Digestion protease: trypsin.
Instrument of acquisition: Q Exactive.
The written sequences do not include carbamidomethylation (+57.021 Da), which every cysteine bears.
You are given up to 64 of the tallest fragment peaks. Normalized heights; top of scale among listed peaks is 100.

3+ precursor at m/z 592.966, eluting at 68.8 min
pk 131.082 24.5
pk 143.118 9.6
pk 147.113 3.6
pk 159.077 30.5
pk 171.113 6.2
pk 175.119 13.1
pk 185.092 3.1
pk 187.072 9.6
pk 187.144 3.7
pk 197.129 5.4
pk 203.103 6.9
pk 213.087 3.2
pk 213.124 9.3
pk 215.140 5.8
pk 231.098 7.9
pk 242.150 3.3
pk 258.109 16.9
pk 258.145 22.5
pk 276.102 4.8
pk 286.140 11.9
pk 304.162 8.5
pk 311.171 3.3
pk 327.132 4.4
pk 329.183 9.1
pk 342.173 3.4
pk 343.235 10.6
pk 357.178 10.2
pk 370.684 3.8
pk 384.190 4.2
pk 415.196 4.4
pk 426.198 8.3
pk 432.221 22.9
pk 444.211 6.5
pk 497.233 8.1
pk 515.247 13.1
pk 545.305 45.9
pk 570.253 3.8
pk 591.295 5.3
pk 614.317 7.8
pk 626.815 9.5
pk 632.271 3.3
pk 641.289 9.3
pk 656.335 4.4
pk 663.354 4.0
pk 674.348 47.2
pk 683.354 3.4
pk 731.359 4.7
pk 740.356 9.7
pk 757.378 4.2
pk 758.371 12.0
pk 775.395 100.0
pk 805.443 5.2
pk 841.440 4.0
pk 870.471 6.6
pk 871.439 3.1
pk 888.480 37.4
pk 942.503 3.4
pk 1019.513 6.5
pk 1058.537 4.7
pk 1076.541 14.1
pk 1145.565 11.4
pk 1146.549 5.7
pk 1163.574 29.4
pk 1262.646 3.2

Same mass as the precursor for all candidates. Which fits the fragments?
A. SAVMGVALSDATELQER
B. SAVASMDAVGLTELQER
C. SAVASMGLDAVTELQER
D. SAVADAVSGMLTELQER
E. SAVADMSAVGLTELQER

D, peptide SAVADAVSGMLTELQER. Matched b and y ions stand at 8 for A, 10 for B, 9 for C, 18 for D and 11 for E.

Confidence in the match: very strong
Fragment ions:
y1	175.119
y2	304.162
y3	432.221
y4	545.305
y5	674.348
y6	775.395
y7	888.480
y8	1019.513
y9	1076.541
y10	1163.574
y11	1262.646
b2	159.077
b3	258.145
b4	329.183
b5	444.211
b6	515.247
b7	614.317
b9	758.371
y3-NH3	415.196
y5-H2O	656.335
y6-H2O	757.378
y7-H2O	870.471
y9-H2O	1058.537
y10-H2O	1145.565
y10-NH3	1146.549
b4-H2O	311.171
b5-H2O	426.198
b6-H2O	497.233
b9-H2O	740.356
a2	131.082
internal-AV-CO	143.118
internal-AV	171.113
internal-AD	187.072
internal-LT-CO	187.144
internal-LT-H2O	197.129
internal-TE-CO	203.103
internal-TE-H2O	213.087
internal-LT	215.140
internal-TE	231.098
internal-LQ	242.150
internal-QE	258.109
internal-SGM	276.102
internal-VAD	286.140
internal-AVAD	357.178